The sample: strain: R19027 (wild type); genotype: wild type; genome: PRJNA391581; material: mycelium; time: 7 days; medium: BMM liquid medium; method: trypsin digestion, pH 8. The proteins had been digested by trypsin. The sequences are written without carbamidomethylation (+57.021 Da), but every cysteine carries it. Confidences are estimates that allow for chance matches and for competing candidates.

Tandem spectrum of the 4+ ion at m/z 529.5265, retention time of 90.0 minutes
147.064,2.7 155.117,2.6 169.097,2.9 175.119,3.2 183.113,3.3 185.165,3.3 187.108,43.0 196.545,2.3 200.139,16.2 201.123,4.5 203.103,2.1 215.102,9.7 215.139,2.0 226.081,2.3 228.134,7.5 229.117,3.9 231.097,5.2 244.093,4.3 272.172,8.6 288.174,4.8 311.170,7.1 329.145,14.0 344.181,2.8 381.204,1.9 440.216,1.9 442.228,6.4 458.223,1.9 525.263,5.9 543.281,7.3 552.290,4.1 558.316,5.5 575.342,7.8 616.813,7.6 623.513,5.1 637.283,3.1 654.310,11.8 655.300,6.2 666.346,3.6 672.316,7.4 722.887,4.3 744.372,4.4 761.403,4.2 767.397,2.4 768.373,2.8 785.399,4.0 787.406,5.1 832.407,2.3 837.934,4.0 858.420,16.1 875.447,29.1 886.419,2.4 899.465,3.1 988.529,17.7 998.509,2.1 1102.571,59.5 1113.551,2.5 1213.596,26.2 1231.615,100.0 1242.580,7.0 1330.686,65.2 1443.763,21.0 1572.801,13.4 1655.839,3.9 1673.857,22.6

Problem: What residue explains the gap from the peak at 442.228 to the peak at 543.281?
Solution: The spacing of 101.053 matches threonine (T), whose residue mass is 101.048.

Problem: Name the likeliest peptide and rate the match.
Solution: DVNLTEIVENINGEFRPR (secure)

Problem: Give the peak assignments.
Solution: y1 (175.119), a2 (187.108), internal-NL-CO (200.139), internal-VE-CO (201.123), internal-TE-CO (203.103), b2 (215.102), internal-LT (215.139), internal-EN-H2O (226.081), internal-NL (228.134), internal-VE (229.117), internal-TE (231.097), internal-EN (244.093), y2 (272.172), y4++ (288.174), b3 (329.145), y5-NH3++ (344.181), y6++ (381.204), b4 (442.228), internal-NLTE (458.223), parent-NH3++++ (525.263), b5 (543.281), y4-NH3 (558.316), y4 (575.342), b6-H2O (654.310), b6 (672.316), y6-NH3 (744.372), y6 (761.403), b7-H2O (767.397), b7-NH3 (768.373), b7 (785.399), y7-NH3 (858.420), y7 (875.447), y8 (988.529), y9 (1102.571), y10-H2O (1213.596), y10 (1231.615), y11 (1330.686), y12 (1443.763), y13 (1572.801), y14-H2O (1655.839), y14 (1673.857)

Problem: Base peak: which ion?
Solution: The peak at m/z 1231.615 belongs to y10, i.e. the last 10 residues (ENINGEFRPR), charge 1+.

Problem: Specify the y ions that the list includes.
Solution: y1, y2, y4, y6, y7, y8, y9, y10, y11, y12, y13 and y14.

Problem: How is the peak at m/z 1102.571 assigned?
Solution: m/z 1102.571 = y9; the last 9 residues (NINGEFRPR), charge 1+.

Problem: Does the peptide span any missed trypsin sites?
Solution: Zero.